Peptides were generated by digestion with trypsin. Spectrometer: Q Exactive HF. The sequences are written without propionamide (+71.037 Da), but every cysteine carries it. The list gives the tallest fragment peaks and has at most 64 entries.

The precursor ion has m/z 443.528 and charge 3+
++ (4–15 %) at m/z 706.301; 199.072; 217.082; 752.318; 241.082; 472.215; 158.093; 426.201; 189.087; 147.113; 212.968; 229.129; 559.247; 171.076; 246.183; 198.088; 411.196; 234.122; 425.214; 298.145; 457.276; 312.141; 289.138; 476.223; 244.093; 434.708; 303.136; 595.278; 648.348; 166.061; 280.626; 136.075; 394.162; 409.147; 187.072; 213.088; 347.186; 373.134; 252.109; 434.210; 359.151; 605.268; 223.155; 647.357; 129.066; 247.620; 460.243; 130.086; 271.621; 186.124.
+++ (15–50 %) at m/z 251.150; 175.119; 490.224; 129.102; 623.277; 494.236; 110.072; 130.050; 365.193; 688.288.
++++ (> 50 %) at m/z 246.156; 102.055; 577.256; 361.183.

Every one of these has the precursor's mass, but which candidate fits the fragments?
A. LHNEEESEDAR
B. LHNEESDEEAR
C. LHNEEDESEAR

Choice A (LHNEEESEDAR). Matching the b and y ions to the spectrum gives 13 for A, 9 for B and 9 for C.

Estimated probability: 99%
Peak identities: {"102.055": "imm. E", "110.072": "imm. H", "158.093": "y1-NH3", "175.119": "y1", "187.072": "int DA", "189.087": "int ES-CO", "199.072": "int ES-H2O", "217.082": "int ES", "223.155": "a2", "229.129": "y2-NH3", "244.093": "int NE", "246.156": "y2", "247.620": "b4^2", "251.150": "b2", "252.109": "int HN", "303.136": "b5-H2O^2", "312.141": "b5^2", "347.186": "b3-H2O", "361.183": "y3", "365.193": "b3", "373.134": "int NEE", "472.215": "y4-H2O", "476.223": "b4-H2O", "490.224": "y4", "494.236": "b4", "559.247": "y5-H2O", "577.256": "y5", "605.268": "b5-H2O", "623.277": "b5", "688.288": "y6-H2O", "706.301": "y6", "752.318": "b6"}